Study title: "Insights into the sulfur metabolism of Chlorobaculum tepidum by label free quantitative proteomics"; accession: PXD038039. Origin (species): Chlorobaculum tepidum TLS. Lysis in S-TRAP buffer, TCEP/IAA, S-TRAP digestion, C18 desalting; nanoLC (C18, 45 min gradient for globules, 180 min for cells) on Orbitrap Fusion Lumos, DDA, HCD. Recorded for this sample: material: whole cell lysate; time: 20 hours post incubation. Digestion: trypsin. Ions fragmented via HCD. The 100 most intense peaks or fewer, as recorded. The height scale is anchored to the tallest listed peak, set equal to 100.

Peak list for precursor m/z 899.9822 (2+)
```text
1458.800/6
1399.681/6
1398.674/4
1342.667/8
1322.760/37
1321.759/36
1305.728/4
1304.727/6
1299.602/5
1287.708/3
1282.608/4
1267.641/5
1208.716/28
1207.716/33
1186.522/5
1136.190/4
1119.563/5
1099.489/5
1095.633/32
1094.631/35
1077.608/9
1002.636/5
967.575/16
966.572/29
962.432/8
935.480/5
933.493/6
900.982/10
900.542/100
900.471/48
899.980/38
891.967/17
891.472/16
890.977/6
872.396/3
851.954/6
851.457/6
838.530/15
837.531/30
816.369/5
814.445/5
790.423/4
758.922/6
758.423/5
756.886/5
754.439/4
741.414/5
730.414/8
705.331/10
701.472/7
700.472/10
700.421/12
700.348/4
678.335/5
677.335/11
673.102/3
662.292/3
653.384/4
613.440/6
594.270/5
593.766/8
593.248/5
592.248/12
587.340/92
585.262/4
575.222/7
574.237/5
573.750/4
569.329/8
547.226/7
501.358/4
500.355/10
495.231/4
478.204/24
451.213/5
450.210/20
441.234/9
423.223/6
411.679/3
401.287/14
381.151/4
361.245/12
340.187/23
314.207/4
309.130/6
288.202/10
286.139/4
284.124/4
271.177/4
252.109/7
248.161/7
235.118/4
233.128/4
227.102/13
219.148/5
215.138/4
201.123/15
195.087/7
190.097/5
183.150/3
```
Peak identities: 288.202 y2+ +IR; 401.287 y3+ +L; 500.355 y4+ +V; 613.440 y5+ +I; 700.472 y6+ +S; 837.531 y7+ +H; 966.572 y8+ +E; 1094.631 y9+ +Q; 1207.716 y10+ +L; 1321.759 y11+ +N; 758.423 y13++ +GH; 851.457 y15++ +GE; 284.124 b3+ +PGE; 478.204 b5+ +GH; 592.248 b6+ +N; 705.331 b7+ +L; 962.432 b9+ +QE; 1099.489 b10+ +H; 1186.522 b11+ +S; 593.766 b11++; 1299.602 b12+ +I; 1398.674 b13+ +V; 271.177 y2-NH3+; 1077.608 y9-NH3+; 1304.727 y11-NH3+; 574.237 b6-H2O+; 575.222 b6-NH3+; 816.369 b8-NH3+; 450.210 a5+; 677.335 a7+; 890.977 prec-H2O++; 891.472 prec-NH3++; 899.980 prec++; 195.087 GH internal; 201.123 SI internal; 252.109 HN internal; 309.130 GHN internal; 381.151 GEGH internal; 451.213 a5+ 13C; 501.358 y4+ 13C; 593.248 b6+ 13C; 594.270 b11++ 13C; 678.335 a7+ 13C; 701.472 y6+ 13C; 758.922 y13++ 13C; 838.530 y7+ 13C; 851.954 y15++ 13C; 891.967 prec-NH3++ 13C; 967.575 y8+ 13C; 1095.633 y9+ 13C; 1208.716 y10+ 13C; 1305.728 y11-NH3+ 13C; 1322.760 y11+ 13C; 1399.681 b13+ 13C
Best candidate: PGEGHNLQEHSIVLIR - high, 99%
Molecular formula: C78H127N25O24
Error: +0.7 ppm
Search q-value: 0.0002
Taxon: Chlorobaculum tepidum
Observed mass: 1797.950 Da
Cleavage: one end was not made by the enzyme